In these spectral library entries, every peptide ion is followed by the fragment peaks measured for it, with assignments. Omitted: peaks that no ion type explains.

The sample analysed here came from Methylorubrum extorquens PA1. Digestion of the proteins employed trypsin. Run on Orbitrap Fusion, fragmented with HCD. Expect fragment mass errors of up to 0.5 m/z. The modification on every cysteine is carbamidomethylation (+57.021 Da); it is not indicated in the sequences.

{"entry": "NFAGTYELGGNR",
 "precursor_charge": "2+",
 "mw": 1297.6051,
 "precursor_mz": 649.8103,
 "mz": [120.20, 136.21, 157.16, 175.23, 234.11, 245.08, 262.11, 333.02, 346.14, 403.17, 516.27, 628.29, 640.98, 645.23, 808.42, 966.59, 1037.68, 1038.68],
 "I": [34, 10, 41, 17, 100, 12, 85, 24, 12, 34, 26, 49, 22, 10, 25, 77, 61, 10],
 "ion": ["immonium F", "immonium Y", "y(1)-H2O", "y(1)", "a(2)", "b(2)-NH3", "b(2)", "b(3)", "y(3)", "y(4)", "y(5)", "y(6)-NH3", "precursor-H2O^2", "y(6)", "y(7)", "y(9)", "y(10)", "y(10) isotope"]}
How sure: 0.99

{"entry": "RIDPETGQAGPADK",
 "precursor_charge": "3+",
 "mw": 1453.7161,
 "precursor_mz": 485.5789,
 "mz": [129.18, 262.24, 270.22, 356.83, 376.18, 385.23, 430.20, 469.30, 479.56, 482.29, 558.30, 559.39, 583.31, 611.43, 612.33, 712.50, 743.43, 744.54, 844.55, 879.58, 897.51],
 "I": [20, 12, 13, 9, 22, 100, 25, 11, 7, 39, 85, 12, 15, 87, 38, 29, 21, 8, 10, 7, 7],
 "ion": ["a(1)", "y(2)", "b(2)", "b(6)^2", "b(7)-H2O^2", "b(3) or b(7)^2", "y(4)", "y(5)-H2O", "precursor-H2O^3", "b(4)", "y(6)", "y(6) isotope", "a(5)", "b(5)", "b(5) isotope", "b(6)", "y(8)", "y(8) isotope", "y(9)", "b(8)-H2O", "b(8)"]}
How sure: 0.99